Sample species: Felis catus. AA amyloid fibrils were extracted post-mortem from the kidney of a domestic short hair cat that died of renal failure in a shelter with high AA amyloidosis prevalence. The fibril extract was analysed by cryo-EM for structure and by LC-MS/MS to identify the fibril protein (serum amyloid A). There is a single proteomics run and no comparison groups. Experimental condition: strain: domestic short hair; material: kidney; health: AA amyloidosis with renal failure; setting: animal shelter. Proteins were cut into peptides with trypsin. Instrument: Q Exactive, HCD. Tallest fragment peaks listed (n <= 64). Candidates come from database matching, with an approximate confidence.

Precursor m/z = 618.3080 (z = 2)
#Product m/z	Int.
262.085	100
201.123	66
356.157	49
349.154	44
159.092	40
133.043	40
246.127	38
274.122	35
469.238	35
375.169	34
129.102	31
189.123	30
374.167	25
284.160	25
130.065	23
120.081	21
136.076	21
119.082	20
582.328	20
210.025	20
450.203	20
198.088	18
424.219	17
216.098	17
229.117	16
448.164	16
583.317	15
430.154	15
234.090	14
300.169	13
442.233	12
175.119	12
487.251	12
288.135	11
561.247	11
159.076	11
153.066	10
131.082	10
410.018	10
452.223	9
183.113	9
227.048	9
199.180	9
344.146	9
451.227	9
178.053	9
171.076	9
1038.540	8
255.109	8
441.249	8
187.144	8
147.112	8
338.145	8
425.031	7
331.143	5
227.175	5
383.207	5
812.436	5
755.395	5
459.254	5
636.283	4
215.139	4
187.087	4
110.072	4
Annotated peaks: 131.08 a2; 133.04 immonium C(cam); 159.08 b2; 159.09 immonium W; 189.12 y2; 255.11 b3-18; 331.14 y3-18; 349.15 y3; 356.16 b4-18; 374.17 b4; 375.17 internal-TC(cam)L; 430.15 internal-WTC(cam)-18; 448.16 internal-WTC(cam); 450.20 y4; 459.25 a5; 469.24 b5-18; 487.25 b5; 561.25 internal-LWTC(cam); 582.33 b6-18; 636.28 y5
Proposed sequence: GTNTILWTC(cam)LG, probability 0.99
Modified residues: carbamidomethylation on C9
Molecular formula: C54H86N14O17S
Monoisotopic mass: 1234.6016 Da
Mass error: -0.1 ppm
Share of listed intensity explained: 38%
Taxon: Felis catus
Observed mass: 1234.601 Da
Peptide ends: one end was not made by the enzyme
Stretches of unproven order: G1-T2, N3-T4, L10-G11